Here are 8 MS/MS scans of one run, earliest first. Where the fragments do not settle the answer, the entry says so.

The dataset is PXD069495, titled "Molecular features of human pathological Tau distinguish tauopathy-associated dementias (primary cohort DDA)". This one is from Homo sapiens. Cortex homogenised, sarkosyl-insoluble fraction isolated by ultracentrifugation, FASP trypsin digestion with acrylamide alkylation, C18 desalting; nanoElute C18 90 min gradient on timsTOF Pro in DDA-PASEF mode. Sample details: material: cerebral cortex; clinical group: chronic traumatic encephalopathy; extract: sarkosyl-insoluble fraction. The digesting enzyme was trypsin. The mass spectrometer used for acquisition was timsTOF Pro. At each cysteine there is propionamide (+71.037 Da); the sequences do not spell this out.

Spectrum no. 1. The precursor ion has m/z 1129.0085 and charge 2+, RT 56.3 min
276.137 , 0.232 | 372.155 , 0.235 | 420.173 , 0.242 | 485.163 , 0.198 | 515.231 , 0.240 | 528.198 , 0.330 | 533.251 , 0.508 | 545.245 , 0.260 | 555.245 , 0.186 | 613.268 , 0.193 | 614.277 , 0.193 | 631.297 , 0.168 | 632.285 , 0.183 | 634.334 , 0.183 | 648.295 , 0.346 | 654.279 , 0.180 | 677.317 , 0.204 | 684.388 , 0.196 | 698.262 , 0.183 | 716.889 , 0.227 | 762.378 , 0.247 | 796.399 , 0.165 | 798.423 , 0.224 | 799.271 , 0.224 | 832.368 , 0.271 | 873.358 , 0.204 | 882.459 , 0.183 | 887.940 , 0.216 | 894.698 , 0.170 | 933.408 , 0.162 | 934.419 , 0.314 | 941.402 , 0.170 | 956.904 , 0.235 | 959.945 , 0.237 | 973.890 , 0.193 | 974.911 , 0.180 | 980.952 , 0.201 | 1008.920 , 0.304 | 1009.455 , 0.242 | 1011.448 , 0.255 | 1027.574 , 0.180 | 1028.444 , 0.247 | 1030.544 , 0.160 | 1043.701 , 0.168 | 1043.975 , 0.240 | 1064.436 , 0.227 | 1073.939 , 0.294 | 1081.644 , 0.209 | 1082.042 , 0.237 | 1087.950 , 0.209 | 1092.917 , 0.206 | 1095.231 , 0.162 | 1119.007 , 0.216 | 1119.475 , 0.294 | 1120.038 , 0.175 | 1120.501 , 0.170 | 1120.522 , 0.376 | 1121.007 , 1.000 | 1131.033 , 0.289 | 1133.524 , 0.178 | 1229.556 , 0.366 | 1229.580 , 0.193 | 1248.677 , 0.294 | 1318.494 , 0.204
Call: ATQWGSFYSPAQTANNPCSR (0.90)
PTMs: only the fixed ones
Mass error: +0.3 ppm
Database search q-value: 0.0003
From protein: UPF0606 protein KIAA1549 (KIAA1549, Q9HCM3)
Location: 1731-1750
Organism: Homo sapiens
Matched peaks: 515.231 y4-H2O | 533.251 y4 | 613.268 b6-H2O | 832.368 y7 | 933.408 y8 | 941.402 b8 | 1028.444 b9 | 1120.501 precursor-NH3(2+) | 1229.580 y11

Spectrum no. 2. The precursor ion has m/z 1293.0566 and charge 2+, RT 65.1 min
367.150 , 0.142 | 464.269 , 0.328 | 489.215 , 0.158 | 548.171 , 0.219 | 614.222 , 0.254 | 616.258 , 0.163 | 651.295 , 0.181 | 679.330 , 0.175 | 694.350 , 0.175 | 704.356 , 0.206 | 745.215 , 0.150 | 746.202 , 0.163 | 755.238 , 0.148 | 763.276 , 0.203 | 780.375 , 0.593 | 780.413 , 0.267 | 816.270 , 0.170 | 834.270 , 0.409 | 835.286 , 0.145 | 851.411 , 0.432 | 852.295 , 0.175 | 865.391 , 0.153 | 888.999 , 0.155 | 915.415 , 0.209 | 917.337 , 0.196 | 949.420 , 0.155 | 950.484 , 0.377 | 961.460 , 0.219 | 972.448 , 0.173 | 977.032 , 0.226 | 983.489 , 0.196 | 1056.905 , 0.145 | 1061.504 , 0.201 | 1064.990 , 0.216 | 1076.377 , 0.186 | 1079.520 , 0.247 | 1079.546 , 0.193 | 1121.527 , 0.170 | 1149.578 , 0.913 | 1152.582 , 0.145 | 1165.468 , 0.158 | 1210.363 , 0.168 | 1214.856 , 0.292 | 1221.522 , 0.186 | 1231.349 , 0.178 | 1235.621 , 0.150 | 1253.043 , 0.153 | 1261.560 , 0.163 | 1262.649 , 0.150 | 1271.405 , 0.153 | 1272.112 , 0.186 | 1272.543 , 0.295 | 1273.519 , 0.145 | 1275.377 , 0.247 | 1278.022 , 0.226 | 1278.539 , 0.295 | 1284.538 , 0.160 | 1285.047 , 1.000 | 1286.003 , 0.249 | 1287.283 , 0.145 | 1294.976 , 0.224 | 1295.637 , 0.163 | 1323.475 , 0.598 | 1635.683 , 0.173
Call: NDDDSSEAM(+15.99)NDILAQVATNTETSK (0.90)
PTMs: oxidation on M9
Mass error: -3.7 ppm
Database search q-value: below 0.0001
From protein: AP-1 complex subunit gamma-1 (AP1G1, O43747)
Location: 259-282
Organism: Homo sapiens
Matched peaks: 679.330 y6 | 745.215 b7-H2O | 746.202 b7-NH3 | 780.375 y7 | 816.270 b8-H2O | 834.270 b8 | 851.411 y8 | 950.484 y9 | 1061.504 y10-NH3 | 1149.578 y11 | 1210.363 b11 | 1262.649 y12 | 1284.538 precursor-NH3(2+) | 1323.475 b12

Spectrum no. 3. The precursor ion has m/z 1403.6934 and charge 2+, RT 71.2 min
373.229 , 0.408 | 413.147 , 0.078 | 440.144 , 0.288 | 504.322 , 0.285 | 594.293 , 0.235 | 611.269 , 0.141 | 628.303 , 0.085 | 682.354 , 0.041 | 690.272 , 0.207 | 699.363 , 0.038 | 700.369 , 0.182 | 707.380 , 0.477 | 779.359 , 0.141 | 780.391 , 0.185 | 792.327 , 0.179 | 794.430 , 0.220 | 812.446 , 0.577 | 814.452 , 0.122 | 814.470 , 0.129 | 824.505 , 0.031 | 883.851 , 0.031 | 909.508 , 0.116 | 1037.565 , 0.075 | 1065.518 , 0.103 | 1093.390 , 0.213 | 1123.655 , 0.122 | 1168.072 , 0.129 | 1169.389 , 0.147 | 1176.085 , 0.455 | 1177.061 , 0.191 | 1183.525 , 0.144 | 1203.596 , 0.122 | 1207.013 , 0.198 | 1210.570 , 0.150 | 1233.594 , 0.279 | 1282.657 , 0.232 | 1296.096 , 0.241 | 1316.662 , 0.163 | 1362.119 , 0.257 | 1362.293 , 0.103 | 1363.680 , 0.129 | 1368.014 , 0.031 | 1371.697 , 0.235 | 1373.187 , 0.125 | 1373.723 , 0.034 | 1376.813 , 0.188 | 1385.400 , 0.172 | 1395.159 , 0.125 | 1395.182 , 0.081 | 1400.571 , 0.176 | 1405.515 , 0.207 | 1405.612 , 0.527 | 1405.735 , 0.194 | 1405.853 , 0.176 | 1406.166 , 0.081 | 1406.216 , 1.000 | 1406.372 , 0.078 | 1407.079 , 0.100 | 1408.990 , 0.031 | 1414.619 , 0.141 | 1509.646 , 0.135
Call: VLEDNKLPGAICSLTCGGADIGTAM(+15.99)AK (0.60)
Matched peaks: 594.293 y6 | 682.354 b6-NH3 | 699.363 b6 | 707.380 y7 | 794.430 b7-H2O | 812.446 b7 | 909.508 b8 | 1037.565 b10 | 1177.061 b23-H2O(2+) | 1371.697 precursor-CH4SO(2+) | 1395.182 precursor-NH3(2+)

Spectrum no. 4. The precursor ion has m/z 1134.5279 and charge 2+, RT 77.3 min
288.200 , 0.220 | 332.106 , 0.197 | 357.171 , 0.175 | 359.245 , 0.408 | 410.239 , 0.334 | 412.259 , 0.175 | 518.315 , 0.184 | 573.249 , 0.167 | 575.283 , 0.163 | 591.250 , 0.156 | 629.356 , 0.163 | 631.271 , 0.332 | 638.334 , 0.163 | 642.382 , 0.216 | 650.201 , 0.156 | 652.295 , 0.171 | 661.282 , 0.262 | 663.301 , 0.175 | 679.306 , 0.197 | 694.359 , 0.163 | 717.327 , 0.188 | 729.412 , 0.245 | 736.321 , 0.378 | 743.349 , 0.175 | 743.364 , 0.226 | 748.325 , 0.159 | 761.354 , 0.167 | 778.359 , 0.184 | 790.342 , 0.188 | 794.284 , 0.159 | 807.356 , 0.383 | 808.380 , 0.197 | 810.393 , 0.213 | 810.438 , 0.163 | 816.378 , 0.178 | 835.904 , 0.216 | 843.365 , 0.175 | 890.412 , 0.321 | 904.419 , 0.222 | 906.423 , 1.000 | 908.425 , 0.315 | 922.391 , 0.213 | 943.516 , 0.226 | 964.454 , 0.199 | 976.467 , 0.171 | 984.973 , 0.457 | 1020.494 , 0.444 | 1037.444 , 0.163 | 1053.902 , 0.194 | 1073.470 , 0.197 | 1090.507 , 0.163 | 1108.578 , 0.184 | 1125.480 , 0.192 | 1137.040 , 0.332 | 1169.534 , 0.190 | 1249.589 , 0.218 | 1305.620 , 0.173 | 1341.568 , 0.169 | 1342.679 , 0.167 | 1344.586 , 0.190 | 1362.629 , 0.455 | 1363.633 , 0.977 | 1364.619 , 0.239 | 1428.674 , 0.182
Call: AYTDDLGAVGGACLEDEASALR (0.90)
PTMs: only the fixed ones
Mass error: +1.6 ppm
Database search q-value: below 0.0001
From protein: WD repeat domain phosphoinositide-interacting protein 2 (WIPI2, Q9Y4P8)
Location: 418-439
Organism: Homo sapiens
Matched peaks: 288.200 y2 | 359.245 y3 | 661.282 b6-H2O | 679.306 b6 | 736.321 b7 | 743.364 y7-H2O | 807.356 b8 | 890.412 y8 | 906.423 b9 | 1073.470 b12-H2O | 1090.507 y21-NH3(2+) | 1305.620 y12 | 1362.629 y13

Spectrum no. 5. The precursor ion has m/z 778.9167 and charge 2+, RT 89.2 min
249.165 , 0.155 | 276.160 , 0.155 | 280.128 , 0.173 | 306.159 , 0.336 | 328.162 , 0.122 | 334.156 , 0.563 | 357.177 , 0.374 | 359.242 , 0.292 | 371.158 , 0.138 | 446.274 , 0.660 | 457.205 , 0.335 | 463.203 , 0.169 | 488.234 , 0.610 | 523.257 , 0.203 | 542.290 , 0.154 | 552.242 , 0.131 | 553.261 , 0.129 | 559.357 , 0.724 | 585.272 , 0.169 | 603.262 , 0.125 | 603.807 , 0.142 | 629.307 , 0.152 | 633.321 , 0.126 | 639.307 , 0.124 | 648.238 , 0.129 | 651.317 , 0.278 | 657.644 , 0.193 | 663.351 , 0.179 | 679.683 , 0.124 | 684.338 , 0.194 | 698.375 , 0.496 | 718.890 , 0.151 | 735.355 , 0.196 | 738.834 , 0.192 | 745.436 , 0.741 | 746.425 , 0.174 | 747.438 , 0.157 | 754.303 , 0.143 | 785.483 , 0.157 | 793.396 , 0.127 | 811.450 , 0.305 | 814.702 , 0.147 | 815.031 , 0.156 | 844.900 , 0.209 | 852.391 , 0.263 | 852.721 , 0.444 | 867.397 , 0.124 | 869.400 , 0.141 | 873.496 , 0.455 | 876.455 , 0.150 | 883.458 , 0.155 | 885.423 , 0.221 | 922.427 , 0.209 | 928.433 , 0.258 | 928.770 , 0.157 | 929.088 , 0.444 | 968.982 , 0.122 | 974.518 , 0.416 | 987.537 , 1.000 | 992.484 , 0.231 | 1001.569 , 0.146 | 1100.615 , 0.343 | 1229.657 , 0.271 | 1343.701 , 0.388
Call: NVNELNQWLSALR (0.99)
PTMs: none
Mass error: +5.2 ppm
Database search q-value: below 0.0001
From protein: RasGAP-activating-like protein 1 (RASAL1, O95294)
Location: 656-668
Organism: Homo sapiens
Matched peaks: 328.162 b3 | 357.177 NEL internal | 359.242 y3 | 446.274 y4 | 457.205 b4 | 553.261 b5-NH3 | 559.357 y5 | 663.351 y11-H2O(2+) | 684.338 b6 | 745.436 y6 | 873.496 y7 | 987.537 y8 | 1100.615 y9 | 1229.657 y10 | 1343.701 y11

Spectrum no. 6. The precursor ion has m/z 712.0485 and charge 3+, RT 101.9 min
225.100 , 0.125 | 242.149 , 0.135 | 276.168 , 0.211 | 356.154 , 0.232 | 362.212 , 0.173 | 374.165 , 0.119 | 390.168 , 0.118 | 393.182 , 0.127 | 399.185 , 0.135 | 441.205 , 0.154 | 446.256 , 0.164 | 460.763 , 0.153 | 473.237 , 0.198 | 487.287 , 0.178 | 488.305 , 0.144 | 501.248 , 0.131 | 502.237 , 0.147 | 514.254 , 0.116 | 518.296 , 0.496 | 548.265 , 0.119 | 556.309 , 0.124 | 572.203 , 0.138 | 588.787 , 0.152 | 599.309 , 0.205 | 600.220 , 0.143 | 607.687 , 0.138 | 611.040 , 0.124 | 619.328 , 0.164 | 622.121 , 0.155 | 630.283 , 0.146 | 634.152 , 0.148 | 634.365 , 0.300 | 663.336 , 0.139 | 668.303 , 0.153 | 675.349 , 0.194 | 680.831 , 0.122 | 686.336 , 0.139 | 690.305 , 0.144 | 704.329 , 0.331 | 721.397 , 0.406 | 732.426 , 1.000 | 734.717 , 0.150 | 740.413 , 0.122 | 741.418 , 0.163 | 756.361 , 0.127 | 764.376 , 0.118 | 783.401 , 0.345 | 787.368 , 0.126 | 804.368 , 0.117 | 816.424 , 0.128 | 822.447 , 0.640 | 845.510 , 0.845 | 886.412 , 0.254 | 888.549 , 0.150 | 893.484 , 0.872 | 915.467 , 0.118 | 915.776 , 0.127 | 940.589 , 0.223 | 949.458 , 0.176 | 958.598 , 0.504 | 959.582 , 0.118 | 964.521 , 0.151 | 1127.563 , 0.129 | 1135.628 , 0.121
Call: TESCLVSGTQVLLTLLETR (0.90)
PTMs: only the fixed ones
Mass error: -5.4 ppm
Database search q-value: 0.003
From protein: Serine/threonine-protein phosphatase 6 regulatory subunit 2 (PPP6R2, O75170)
Location: 261-279
Organism: Homo sapiens
Matched peaks: 276.168 y2 | 518.296 y4 | 704.329 b6 | 732.426 y6 | 845.510 y7 | 940.589 y8-H2O | 958.598 y8

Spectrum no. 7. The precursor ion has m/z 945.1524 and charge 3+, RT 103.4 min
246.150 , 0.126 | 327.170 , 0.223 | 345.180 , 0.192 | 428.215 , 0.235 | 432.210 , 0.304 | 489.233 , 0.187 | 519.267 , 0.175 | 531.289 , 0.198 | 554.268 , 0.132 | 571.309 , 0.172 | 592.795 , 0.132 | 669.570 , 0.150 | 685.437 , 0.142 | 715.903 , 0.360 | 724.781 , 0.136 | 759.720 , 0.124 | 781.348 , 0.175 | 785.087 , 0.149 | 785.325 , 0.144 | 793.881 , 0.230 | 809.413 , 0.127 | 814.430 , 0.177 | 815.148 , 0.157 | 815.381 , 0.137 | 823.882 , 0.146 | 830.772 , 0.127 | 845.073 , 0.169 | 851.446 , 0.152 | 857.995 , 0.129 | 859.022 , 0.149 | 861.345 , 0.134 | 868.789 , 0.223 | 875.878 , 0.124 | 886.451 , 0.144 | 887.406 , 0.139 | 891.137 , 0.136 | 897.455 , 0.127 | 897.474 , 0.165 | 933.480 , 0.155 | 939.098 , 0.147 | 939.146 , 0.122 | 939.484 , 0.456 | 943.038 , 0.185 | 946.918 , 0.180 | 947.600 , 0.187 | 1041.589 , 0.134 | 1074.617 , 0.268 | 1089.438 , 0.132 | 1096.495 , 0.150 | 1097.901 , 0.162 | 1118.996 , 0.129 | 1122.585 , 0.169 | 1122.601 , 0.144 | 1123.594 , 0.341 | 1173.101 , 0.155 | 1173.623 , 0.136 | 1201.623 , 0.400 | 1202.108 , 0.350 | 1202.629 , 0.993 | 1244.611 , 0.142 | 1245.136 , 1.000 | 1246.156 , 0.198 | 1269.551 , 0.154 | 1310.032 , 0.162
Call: GSSLSGTDDGAQEVVKDILEDVVTSAIK (0.90)
PTMs: none
Mass error: +4.0 ppm
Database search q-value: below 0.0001
From protein: Brefeldin A-inhibited guanine nucleotide-exchange protein 2 (ARFGEF2, Q9Y6D5)
Location: 275-302
Organism: Homo sapiens
Matched peaks: 327.170 b4-H2O | 345.180 b4 | 428.215 AQEV internal | 432.210 b5 | 489.233 b6 | 715.903 y13(2+) | 815.381 b17-NH3(2+) | 823.882 b17(2+) | 939.146 precursor-H2O(3+) | 939.484 precursor-NH3(3+) | 1074.617 y10 | 1122.585 y21(2+) | 1173.101 y22(2+) | 1201.623 y23(2+) | 1245.136 y24(2+)

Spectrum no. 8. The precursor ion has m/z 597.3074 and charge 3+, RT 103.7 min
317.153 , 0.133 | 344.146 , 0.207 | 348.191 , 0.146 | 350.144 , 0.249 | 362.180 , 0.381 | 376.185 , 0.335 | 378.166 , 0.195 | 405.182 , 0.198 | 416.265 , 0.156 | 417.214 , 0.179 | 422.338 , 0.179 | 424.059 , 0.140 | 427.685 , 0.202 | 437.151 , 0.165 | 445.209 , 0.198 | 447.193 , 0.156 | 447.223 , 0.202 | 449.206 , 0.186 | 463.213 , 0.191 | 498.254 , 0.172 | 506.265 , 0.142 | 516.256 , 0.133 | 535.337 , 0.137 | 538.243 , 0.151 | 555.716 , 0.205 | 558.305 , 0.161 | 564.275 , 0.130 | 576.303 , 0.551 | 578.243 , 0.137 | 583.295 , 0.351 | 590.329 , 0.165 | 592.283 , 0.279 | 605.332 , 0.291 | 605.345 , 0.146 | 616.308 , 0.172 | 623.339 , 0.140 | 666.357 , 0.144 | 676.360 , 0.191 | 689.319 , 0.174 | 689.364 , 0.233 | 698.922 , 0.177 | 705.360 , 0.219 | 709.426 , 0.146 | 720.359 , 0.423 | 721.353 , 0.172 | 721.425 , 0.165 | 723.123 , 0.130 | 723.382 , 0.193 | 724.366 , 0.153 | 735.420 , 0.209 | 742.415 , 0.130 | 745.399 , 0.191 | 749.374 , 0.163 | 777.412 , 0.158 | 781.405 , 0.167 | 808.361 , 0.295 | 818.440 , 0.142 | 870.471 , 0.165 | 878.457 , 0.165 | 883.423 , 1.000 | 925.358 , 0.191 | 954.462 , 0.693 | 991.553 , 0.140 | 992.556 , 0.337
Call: ITFVDFLAYDVLDMK (0.99)
PTMs: none
Mass error: -0.2 ppm
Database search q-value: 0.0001
From protein: Glutathione S-transferase Mu 5 (GSTM5, P46439)
Location: 153-167
Organism: Homo sapiens
Matched peaks: 348.191 TFV internal | 376.185 DFL internal | 378.166 YDV internal | 447.223 DFLA internal | 449.206 AYDV internal | 506.265 y4 | 576.303 b5 | 605.332 y5 | 705.360 b6-H2O | 720.359 y6 | 818.440 b7-H2O | 883.423 y7 | 954.462 y8